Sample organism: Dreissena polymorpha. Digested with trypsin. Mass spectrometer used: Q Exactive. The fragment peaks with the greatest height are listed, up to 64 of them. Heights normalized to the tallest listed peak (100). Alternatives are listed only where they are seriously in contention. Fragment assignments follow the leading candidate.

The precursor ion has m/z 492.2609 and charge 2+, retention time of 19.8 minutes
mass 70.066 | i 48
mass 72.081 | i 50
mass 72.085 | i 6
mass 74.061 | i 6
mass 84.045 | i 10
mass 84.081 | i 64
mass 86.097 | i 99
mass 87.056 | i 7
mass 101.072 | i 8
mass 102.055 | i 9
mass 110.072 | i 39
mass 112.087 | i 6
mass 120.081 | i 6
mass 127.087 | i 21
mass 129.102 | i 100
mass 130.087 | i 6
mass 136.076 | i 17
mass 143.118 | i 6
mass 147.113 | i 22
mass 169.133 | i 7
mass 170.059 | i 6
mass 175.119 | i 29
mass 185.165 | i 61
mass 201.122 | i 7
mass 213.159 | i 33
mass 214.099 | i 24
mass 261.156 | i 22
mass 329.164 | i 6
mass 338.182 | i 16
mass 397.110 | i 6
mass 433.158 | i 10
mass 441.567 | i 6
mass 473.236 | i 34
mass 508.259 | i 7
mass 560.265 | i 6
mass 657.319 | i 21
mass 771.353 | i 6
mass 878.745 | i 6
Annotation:
147.11 y1 +K
261.16 y2 +N
473.24 y4 +PD
560.27 y5 +S
657.32 y6 +P
329.16 y6++
771.35 y7 +N
213.16 b2 +VI
129.10 y1-H2O
130.09 y1-NH3
185.17 a2
70.07 immonium P
72.08 immonium V
84.08 immonium K-NH3
86.10 immonium L/I
87.06 immonium N
ID: VINPSPDNK 99%
Mods: none; Precursor error: -1.1 ppm; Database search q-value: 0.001; Precursor neutral mass: 982.507 Da